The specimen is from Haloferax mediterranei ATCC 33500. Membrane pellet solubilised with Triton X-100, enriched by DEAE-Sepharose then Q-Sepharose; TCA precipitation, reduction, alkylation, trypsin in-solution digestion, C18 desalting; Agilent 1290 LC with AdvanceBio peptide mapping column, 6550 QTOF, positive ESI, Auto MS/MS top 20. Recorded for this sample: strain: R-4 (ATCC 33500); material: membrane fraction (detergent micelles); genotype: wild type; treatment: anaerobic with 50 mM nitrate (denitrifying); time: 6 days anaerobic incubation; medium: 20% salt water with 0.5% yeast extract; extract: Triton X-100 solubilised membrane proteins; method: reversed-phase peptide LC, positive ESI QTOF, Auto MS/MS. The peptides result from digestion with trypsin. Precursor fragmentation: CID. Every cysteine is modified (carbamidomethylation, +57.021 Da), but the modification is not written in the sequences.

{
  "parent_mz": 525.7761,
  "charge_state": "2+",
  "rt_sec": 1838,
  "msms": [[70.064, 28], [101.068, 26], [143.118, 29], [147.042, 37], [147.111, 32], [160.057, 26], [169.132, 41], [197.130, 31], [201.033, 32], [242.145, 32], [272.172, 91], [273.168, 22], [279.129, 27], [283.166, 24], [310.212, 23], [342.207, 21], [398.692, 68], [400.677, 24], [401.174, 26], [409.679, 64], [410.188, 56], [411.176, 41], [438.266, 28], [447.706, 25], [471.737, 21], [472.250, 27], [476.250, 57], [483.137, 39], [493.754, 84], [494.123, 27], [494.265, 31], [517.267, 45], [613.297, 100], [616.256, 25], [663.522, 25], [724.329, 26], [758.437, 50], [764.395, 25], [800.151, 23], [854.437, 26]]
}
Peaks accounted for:
mz,ion
272.172,y_2 +PR
613.297,y_5 +PDE
854.437,y_7 +LQ
476.250,y_8(2+) +P
197.130,b_2 +VP
310.212,b_3 +L
438.266,b_4 +Q
724.329,y_6-NH3
169.132,a_2
517.267,p-NH3(2+)
70.064,Imm-P
Top candidate: VPLQPDEPR - 0.90
Molecular formula: C46H75N13O15; Calculated mass: 1049.5506 Da; Error: -12.3 ppm; Matched intensity: 33%; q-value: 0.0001; Order not shown by the fragments: P5-E7, P8-R9